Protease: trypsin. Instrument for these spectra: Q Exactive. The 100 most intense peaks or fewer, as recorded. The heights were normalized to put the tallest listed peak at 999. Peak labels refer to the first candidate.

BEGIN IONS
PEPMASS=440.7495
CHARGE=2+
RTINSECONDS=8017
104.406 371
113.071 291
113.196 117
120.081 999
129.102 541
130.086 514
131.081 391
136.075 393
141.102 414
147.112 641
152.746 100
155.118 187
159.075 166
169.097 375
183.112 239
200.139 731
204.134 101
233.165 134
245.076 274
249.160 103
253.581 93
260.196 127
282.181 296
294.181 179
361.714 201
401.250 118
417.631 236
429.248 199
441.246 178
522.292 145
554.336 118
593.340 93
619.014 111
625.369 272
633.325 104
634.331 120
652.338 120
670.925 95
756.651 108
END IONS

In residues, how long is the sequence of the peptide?
Residue count: 8.

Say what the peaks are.
147.11 [y(1)]; 294.18 [y(2)]; 554.34 [y(4)]; 625.37 [y(5)]; 361.71 [y(6)^2+]; 159.08 [b(2)]; 129.10 [y(1)-H2O]; 130.09 [y(1)-NH3]; 131.08 [a(2)]; 282.18 [int. PAI]; 429.25 [int. PAIF]; 120.08 [imm F]

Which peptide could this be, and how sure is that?
GTPAIFFK (99%)

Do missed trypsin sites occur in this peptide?
None present.

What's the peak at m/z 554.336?
The ion y(4) accounts for m/z 554.336: the last 4 residues (IFFK), charge 1+.

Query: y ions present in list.
y1, y2, y4, y5 and y6.